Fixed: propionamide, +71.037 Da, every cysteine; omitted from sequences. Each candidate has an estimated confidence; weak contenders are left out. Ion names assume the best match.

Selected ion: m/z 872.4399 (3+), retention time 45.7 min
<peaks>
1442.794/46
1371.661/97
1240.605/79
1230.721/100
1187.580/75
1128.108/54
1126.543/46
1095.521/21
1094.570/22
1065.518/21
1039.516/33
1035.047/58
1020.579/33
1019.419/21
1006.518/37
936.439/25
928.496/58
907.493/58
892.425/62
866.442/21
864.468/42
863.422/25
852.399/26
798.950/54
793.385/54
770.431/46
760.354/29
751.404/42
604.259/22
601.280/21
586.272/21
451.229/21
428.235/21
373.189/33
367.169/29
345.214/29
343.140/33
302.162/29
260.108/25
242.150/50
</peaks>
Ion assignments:
  260.108 internal-QM
  343.140 b3-18
  604.259 b5
  751.404 y6
  760.354 b7
  770.431 y14(2+)
  798.950 y15(2+)
  864.468 y16(2+)
  866.442 precursor-18(3+)
  907.493 y8
  928.496 y17(2+)
  1006.518 y19(2+)
  1020.579 y9
  1035.047 y20(2+)
  1128.108 y21(2+)
  1230.721 y11
  1442.794 y13
Possible identities:
1. SSWWGGVQMGPPDPILGVTEAFKR (prob. 0.99)
Modified residues: none; Formula: C120H179N31O33S; Calculated monoisotopic mass: 2614.3002 Da; Protein: Aspartate aminotransferase (LOC127351628, A0A8C4EX55); Taxon: Dicentrarchus labrax; Precursor neutral mass: 2614.298 Da

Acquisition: This one is from Dicentrarchus labrax. Myofibrillar (Tris/DTT/SDS) or sarcoplasmic (Tris) muscle extracts, acrylamide alkylation, short-GeLC in-gel trypsin digestion, C18 cleanup; nanoLC ChromXP C18 45 min gradient, TripleTOF 5600, IDA library of pooled mixture then SWATH per pool. Conditions of this sample: run type: pooled QC. Protease for the digest: trypsin. MS instrument: TripleTOF 5600.